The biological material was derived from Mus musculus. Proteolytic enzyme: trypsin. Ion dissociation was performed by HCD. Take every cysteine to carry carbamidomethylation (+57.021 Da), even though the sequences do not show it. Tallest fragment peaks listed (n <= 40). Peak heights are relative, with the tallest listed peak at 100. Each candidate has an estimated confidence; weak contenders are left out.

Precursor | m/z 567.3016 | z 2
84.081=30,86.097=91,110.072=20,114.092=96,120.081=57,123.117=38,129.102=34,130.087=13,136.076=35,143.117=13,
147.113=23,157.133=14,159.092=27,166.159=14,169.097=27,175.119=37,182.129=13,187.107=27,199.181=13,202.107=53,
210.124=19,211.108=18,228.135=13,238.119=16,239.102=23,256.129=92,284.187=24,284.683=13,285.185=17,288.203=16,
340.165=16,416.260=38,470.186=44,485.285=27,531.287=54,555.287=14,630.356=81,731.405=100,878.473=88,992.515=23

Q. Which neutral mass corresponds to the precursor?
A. M = (m/z − 1.00728) × 2 = 1132.589 Da.

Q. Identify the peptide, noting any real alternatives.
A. [+42.0106]-VNFTVDQIR (almost certain, 99%)

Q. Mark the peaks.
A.
86.097,Imm-L/I
114.092,a1
120.081,Imm-F
175.119,y1
228.135,a2
238.119,b2-H2O
239.102,b2-NH3
256.129,b2
288.203,y2
416.260,y3
531.287,y4
630.356,y5
731.405,y6
878.473,y7
992.515,y8

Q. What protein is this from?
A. Elongation factor 2 (Eef2, P58252), residues 2 to 10.

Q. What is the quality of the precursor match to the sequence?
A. The calculated value is m/z 567.3011, and the resulting error is +0.9 ppm.

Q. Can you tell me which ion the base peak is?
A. The ion y6 accounts for m/z 731.405: the last 6 residues (TVDQIR), charge 1+.

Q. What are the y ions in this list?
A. y1, y2, y3, y4, y5, y6, y7 and y8.